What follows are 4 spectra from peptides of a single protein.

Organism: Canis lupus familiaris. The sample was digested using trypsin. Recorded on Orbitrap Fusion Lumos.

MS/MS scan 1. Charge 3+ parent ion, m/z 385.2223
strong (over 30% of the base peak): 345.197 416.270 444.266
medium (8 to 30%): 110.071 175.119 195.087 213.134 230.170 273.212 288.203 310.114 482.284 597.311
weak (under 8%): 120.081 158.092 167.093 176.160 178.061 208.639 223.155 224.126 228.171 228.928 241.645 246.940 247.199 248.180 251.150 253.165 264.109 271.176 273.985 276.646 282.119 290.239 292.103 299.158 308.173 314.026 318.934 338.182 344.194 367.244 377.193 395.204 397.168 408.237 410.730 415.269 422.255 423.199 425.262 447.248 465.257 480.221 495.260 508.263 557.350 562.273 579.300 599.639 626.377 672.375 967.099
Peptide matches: {"[TMT6plex]-DVLDGHLR": "99%"}
Fragment annotation:
345.20 b1
444.27 b2
416.27 a2
482.28 y4
175.12 y1
597.31 y5
288.20 y2
110.07 immonium H
213.13 y3^2
310.11 DGH internal
195.09 GH internal
230.17 intact tag
465.26 y4-17
425.26 y3
308.17 GHL internal
579.30 y5-18
158.09 y1-17
271.18 y2-17
557.35 b3
423.20 LDGH internal
251.15 HL internal
672.38 b4
408.24 y3-17
167.09 GH-28 internal
223.16 HL-28 internal
241.65 y4^2
299.16 y5^2

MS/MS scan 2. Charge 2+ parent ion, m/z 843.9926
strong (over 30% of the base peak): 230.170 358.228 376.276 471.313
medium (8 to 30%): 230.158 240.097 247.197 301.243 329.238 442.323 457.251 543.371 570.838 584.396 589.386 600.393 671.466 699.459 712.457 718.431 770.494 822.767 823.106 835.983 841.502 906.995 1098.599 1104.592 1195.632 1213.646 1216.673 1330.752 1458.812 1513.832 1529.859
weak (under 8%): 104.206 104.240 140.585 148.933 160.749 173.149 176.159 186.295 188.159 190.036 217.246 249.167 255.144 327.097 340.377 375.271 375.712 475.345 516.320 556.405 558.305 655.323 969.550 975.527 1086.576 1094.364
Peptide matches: {"[TMT6plex]-QLLQEQENVK[TMT6plex]": "99%"}
Fragment annotation:
230.17 intact tag
358.23 b1
471.31 b2
376.28 y1
584.40 b3
589.39 y3
712.46 b4
1216.67 y8
718.43 y4
1098.60 b7
841.50 b5
975.53 y6
475.35 y2
969.55 b6
556.41 a3

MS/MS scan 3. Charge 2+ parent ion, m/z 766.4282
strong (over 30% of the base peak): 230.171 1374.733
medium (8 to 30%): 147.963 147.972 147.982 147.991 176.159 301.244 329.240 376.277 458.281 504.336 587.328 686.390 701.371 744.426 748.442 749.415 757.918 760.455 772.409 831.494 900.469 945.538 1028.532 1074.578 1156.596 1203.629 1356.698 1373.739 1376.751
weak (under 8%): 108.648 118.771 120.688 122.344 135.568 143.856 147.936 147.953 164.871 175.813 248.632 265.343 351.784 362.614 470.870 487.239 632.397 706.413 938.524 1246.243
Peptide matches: {"[TMT6plex]-VEENAQQQK[TMT6plex]": "99%"}
Fragment annotation:
230.17 intact tag
701.37 b4
376.28 y1
329.24 b1
772.41 b5
1203.63 y8
757.92 p-17^2
301.24 a1
1028.53 b7
587.33 b3
900.47 b6
458.28 b2
831.49 y5
504.34 y2
1156.60 b8
760.46 y4
1074.58 y7
945.54 y6
632.40 y3

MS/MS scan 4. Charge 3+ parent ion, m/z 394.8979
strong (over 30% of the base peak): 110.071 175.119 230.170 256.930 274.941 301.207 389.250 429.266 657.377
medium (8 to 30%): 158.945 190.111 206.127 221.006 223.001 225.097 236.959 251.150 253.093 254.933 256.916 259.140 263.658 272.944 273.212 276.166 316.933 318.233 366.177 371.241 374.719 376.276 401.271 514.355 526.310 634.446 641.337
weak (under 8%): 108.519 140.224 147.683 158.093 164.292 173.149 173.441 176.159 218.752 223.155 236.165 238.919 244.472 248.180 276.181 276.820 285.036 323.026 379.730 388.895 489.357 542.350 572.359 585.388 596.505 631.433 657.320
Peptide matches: {"[TMT6plex]-AQIDHLTR": "99%"}
Fragment annotation:
429.27 b2
110.07 immonium H
301.21 b1
230.17 intact tag
389.25 y3
657.38 b4
175.12 y1
276.17 y2
526.31 y4
253.09 DH internal
401.27 a2
251.15 HL internal
641.34 y5
273.21 a1
514.36 a3
263.66 y4^2
225.10 DH-28 internal
366.18 IDH internal
371.24 y3-18
259.14 y2-17
223.16 HL-28 internal
542.35 b3
158.09 y1-17
388.90 p-18^3

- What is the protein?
  Desmoplakin (DSP, A0A8I3P212).